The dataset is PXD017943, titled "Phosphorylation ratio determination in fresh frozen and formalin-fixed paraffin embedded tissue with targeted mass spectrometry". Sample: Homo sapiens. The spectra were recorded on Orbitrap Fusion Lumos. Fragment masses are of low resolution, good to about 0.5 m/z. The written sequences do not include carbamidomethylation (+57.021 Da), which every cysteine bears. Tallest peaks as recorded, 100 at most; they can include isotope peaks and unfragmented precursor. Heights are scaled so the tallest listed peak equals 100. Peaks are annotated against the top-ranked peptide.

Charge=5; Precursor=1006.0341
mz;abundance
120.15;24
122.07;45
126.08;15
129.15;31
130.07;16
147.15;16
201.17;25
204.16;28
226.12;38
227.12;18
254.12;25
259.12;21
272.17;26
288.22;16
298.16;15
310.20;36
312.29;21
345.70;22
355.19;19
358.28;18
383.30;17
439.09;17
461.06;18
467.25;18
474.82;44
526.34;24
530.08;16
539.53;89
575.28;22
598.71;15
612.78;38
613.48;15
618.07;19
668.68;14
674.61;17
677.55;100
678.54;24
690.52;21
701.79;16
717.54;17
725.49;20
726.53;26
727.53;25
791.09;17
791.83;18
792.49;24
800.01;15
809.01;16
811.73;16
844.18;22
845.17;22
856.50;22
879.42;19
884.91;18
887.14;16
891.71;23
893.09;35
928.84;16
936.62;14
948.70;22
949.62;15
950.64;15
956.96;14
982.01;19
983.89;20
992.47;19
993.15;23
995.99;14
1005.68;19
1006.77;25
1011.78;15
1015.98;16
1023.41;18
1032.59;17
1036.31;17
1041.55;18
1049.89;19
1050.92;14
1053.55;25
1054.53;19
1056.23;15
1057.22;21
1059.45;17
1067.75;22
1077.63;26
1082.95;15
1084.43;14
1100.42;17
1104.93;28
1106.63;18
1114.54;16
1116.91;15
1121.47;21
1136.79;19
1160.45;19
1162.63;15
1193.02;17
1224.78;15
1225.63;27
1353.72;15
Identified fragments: 147.15 -> y1, 310.20 -> y2, 439.09 -> y3, 526.34 -> y4, 1067.75 -> y9, 893.09 -> y15²⁺, 254.12 -> b2, 575.28 -> b5, 288.22 -> b5²⁺, 690.52 -> b6, 345.70 -> b6²⁺, 474.82 -> b8²⁺, 1077.63 -> b9, 539.53 -> b9²⁺, 612.78 -> b10²⁺, 1353.72 -> b11, 677.55 -> b11²⁺, 891.71 -> b15²⁺, 792.49 -> y7-NH3, 1059.45 -> b9-H2O, 226.12 -> a2, 129.15 -> a1 or y1-H2O, 120.15 -> Imm-F
Sequence: RPSPHDEEEFEVEEAAEAQAEPKDGS[Phospho]PEAPAS[Phospho]PEREEVALSEYK (fairly high)
Calculated mass: 5025.1391 Da
Bonds covered: 14 of 43
From protein: Microtubule-associated protein 2 (MAP2, P11137)
Position in protein: 1322-1365
Taxon: Homo sapiens
Neutral mass: 5025.134 Da
Stretches of unproven order: R1-P2, S3-H5, V12-A15, A16-A29, P30-R35, E36-L40